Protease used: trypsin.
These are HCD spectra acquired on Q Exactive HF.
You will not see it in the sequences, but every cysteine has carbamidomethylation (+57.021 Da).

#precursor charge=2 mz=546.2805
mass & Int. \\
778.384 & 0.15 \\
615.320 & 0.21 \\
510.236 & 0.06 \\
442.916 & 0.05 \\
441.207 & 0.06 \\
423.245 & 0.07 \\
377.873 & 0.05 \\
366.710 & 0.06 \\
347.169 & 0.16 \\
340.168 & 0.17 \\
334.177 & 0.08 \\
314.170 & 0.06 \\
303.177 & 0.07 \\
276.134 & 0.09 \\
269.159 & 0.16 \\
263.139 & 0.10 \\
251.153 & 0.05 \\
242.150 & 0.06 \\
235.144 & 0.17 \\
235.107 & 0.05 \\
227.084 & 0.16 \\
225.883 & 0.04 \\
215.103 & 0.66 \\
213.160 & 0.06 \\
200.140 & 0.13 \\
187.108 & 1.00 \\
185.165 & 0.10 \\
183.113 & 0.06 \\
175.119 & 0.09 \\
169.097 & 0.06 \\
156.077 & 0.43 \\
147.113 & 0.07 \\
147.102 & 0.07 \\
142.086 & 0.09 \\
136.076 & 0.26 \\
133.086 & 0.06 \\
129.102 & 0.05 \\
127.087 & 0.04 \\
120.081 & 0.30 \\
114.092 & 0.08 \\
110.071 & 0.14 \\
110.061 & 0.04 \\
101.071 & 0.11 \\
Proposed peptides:
#1 DVVYAFQLH (confidence 98%)
Formula: C52H74N12O14
Calculated mass: 1090.5447 Da
Share of listed intensity explained: 70%
Backbone bonds with an ion: 5 of 8
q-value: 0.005
Measured neutral mass: 1090.546 Da
Order taken from the database: D1-V2, A5-Q7
Peak identities: 156.077: y1, 269.159: y2, 615.320: y5, 778.384: y6, 215.103: b2, 314.170: b3, 187.108: a2, 235.107: int. YA, 235.144: int. VY-CO, 242.150: int. QL, 263.139: int. VY, 276.134: int. FQ, 334.177: int. VYA, 347.169: int. AFQ, 510.236: int. YAFQ, 101.071: immonium Q, 110.071: immonium H, 120.081: immonium F, 136.076: immonium Y